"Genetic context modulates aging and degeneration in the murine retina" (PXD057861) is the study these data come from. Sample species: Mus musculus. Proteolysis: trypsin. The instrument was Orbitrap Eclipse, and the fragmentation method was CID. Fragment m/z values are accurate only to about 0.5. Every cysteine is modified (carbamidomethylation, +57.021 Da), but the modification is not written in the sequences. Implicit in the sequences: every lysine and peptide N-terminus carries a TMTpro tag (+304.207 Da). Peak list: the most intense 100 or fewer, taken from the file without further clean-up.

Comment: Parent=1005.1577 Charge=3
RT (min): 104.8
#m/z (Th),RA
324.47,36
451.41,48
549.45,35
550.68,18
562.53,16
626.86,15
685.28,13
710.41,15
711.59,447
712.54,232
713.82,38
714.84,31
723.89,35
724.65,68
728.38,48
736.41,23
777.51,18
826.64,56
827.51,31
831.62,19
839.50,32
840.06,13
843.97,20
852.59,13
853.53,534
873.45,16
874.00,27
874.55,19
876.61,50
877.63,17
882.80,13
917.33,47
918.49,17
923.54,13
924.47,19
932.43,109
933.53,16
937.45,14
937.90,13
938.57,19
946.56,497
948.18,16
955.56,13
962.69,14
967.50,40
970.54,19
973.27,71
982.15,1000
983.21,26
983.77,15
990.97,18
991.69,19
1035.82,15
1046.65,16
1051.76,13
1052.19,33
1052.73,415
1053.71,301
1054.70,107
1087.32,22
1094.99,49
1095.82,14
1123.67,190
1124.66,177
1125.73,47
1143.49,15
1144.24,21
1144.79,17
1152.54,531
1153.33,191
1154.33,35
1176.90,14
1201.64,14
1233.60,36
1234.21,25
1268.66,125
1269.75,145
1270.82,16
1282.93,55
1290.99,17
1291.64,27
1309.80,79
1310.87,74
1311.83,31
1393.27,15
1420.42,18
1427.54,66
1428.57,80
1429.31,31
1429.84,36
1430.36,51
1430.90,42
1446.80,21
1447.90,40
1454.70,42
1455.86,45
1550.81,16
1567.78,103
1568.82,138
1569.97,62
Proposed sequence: ENNN(+0.98)VNYDWIHWAPEDPYK
Reliability: uncertain
Close rivals: EN(+0.98)NNVNYDWIHWAPEDPYK (outside chance); ENN(+0.98)NVNYDWIHWAPEDPYK (outside chance)
Too few site-determining ions to place the modification firmly.
Observed mass: 3012.451 Da
Peak annotations under the best match:
  451.41 y1
  711.59 y3
  826.64 y4
  1052.73 y6
  1123.67 y7
  1309.80 y8
  1446.80 y9
  723.89 y9++
  1233.60 y17++
  876.61 b5
  1268.66 b8
  1454.70 b9
  1567.78 b10
  1429.84 y9-NH3
  712.54 y3 13C
  827.51 y4 13C
  877.63 b5 13C
  1053.71 y6 13C
  1310.87 y8 13C
  1455.86 b9 13C